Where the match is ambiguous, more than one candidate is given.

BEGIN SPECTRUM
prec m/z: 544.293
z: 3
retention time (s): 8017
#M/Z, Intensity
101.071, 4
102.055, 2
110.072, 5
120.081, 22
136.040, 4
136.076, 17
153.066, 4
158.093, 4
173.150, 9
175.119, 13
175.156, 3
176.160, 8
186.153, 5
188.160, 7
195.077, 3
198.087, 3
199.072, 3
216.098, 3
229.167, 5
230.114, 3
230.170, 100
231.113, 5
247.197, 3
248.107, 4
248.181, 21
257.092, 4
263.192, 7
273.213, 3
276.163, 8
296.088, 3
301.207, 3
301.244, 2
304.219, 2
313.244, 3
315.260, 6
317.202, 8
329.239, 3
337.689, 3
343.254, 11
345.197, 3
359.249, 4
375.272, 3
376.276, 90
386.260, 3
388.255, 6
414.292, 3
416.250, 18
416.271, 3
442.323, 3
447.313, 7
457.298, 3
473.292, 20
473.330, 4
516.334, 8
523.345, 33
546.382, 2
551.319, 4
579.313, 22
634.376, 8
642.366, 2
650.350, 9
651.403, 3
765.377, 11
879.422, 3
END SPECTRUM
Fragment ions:
230.170	whole tag
376.276	y(1)
523.345	y(2)
120.081	imm(F)
579.313	b(2)
416.250	b(1)
136.076	imm(Y)
765.377	b(4)
650.350	b(3)
634.376	y(3)-NH3
388.255	a(1)
101.071	imm(Q)
551.319	a(2)
359.249	y(1)-NH3
198.087	internal-NT-H2O
879.422	b(5)
216.098	internal-NT
651.403	y(3)
230.114	internal-TQ
Proposed peptides:
1. (tmt)-WYADNTQFK(tmt) (secure, 99%)
Elemental formula: C71[13C]8H113N15[15N]2O20
Monoisotopic mass: 1629.8557 Da
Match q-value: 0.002
Measured neutral mass: 1629.857 Da
Order not fixed by the main ion series: none

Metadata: Organism: Emiliania huxleyi. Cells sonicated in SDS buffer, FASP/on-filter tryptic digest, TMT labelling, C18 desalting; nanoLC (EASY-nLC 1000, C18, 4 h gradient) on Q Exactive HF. Protease: trypsin. How were the spectra acquired? On Q Exactive HF, using HCD.